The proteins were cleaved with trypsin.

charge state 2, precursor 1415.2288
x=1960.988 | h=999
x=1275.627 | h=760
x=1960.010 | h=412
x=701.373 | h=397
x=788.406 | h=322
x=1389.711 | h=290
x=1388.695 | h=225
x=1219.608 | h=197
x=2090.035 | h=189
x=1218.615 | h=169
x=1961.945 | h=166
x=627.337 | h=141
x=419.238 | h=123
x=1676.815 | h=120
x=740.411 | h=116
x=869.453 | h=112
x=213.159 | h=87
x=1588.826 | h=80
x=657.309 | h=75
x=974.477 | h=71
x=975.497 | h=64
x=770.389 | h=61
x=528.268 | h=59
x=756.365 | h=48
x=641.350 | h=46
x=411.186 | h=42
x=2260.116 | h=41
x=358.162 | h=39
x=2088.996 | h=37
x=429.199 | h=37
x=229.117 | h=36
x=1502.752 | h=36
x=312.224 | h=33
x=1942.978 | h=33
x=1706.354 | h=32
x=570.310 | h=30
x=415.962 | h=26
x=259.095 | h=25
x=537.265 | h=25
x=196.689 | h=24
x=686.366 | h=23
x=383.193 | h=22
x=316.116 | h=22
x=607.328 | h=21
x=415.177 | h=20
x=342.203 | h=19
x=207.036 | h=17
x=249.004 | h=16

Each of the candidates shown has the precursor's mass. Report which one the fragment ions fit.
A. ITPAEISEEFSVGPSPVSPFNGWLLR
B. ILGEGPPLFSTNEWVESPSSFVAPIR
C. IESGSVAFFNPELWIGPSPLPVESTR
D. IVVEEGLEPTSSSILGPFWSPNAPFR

Chosen: D (IVVEEGLEPTSSSILGPFWSPNAPFR). The b and y ion matches total 0 for A, 0 for B, 0 for C and 17 for D.

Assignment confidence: near certain
Fragment assignments:
ion	m/z
y3+ +PFR	419.238
y6+ +PNA	701.373
y7+ +S	788.406
y8+ +W	974.477
y10+ +PF	1218.615
y11+ +G	1275.627
y12+ +L	1388.695
y14+ +SI	1588.826
y18+	1960.988
y19+ +E	2090.035
y21+ +GL	2260.116
b2+ +IV	213.159
b3+ +V	312.224
b5+ +EE	570.310
b6+ +G	627.337
b7+ +L	740.411
b8+ +E	869.453
y7-H2O+	770.389
y18-H2O+	1942.978
int. VE	229.117
int. EEG	316.116
int. VEE	358.162
int. EEGL	429.199